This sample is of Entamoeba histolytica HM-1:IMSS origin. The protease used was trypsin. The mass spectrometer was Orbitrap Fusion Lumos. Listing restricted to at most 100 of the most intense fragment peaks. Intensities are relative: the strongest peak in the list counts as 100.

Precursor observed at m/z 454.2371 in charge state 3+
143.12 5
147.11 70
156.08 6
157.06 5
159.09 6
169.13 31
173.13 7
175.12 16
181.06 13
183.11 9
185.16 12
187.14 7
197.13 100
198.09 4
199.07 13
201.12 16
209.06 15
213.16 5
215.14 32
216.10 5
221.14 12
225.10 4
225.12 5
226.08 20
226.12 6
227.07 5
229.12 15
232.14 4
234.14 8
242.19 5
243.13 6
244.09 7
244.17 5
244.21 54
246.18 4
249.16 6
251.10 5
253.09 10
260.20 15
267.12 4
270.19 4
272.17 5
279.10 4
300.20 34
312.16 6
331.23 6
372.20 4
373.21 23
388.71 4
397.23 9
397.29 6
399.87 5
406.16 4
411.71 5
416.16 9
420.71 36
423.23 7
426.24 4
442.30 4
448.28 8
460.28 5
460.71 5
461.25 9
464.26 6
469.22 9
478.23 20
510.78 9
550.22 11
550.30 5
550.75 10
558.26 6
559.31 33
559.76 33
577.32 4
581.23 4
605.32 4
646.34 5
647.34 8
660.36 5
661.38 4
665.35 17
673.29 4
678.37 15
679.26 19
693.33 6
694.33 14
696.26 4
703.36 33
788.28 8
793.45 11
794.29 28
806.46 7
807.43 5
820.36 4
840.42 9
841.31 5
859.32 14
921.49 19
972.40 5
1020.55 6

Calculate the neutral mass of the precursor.
The calculation (m/z − 1.00728) × 3 returns 1359.689 Da.

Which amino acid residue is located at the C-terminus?
K, that is, lysine.

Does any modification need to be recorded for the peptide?
No, none.

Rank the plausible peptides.
ENPVDKTESTLK [99%]

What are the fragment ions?
147.11: y1, 559.31: y10²⁺, 373.21: y10³⁺, 226.08: b2-H2O, 921.49: y8, 260.20: y2, 678.37: y6, 510.78: y9²⁺, 461.25: y8²⁺, 448.28: y4, 244.09: b2, 806.46: y7, 312.16: internal PVD, 1020.55: y9, 242.19: y2-H2O, 550.30: y10-H2O²⁺, 660.36: y6-H2O, 227.07: b2-NH3, 216.10: a2, 577.32: y5
Probably mixed in: EIYDHGGEEALK (3+), giving 243.13: b2, 331.23: y3, 460.28: y4, 646.34: y6, 703.36: y7, 840.42: y8